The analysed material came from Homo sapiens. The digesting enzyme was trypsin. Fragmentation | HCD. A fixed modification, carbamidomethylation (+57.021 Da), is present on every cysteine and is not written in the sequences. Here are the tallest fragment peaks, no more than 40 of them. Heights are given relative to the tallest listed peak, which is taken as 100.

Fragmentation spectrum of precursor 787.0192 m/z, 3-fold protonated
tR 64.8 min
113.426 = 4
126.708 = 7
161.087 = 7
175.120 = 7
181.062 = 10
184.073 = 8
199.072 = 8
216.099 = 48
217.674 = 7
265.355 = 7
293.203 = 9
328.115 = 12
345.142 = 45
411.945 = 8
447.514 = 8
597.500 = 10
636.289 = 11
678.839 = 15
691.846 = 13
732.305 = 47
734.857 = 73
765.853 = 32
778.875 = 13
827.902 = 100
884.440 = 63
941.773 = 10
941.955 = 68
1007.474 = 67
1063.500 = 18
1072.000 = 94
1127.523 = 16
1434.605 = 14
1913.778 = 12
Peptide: SQEMDLWSTATYTSSQNRPR via the M+1 peak
Assignment confidence: 90%
Elemental formula: C98H152N30O36S
Monoisotopic mass: 2357.0706 Da
Intensity explained: 72%
Protein: Vitrin (VIT, Q6UXI7)
Neutral mass: 2358.036 Da (M+1 peak)
Order not fixed by the main ion series: S1-Q2, S8-P19
Peak annotations: 175.120 y1+; 199.072 b2-NH3+; 216.099 b2+; 328.115 b3-NH3+; 345.142 b3+; 734.857 y13++; 827.902 y14++; 884.440 y15++; 941.955 y16++; 1007.474 y17++; 1063.500 y18-NH3++; 1072.000 y18++; 1127.523 y19-NH3++; 1913.778 b17-NH3+